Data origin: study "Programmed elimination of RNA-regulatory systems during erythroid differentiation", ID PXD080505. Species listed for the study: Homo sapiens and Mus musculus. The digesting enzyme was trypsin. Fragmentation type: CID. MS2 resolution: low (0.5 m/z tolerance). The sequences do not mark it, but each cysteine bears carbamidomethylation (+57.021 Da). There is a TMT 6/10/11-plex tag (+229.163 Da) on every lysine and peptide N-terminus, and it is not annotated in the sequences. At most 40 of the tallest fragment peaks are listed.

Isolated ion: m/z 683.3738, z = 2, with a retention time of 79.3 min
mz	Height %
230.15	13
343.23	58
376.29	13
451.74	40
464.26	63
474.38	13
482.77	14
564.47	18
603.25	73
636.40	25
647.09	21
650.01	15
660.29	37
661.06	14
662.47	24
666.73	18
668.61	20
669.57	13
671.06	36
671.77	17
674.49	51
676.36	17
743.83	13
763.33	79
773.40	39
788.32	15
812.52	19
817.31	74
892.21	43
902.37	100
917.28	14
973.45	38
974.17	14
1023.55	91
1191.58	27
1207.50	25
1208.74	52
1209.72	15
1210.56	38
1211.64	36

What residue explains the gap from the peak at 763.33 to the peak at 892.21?
A gap of 128.88 fits glutamate (E), residue mass 129.04.

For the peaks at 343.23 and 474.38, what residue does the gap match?
Spacing 131.15 -> methionine (M), residue mass 131.04.

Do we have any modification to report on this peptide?
No reportable modification.

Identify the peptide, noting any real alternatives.
LMEGLEAFAR 99%

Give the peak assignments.
y4 464.26, y7 763.33, y8 892.21, y9 1023.55, b1 343.23, b2 474.38, b3 603.25, b4 660.29, b5 773.40, b6 902.37, b7 973.45, b9 1191.58, p-H2O²⁺ 674.49

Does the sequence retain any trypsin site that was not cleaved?
Zero.

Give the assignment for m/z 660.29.
The signal at m/z 660.29 is annotated b4: the first 4 residues (LMEG), charge 1+.

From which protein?
N-alpha-acetyltransferase 80 (Naa80, Q9R123, Mus musculus), residues 184 to 193.

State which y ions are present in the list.
y4, y7, y8 and y9.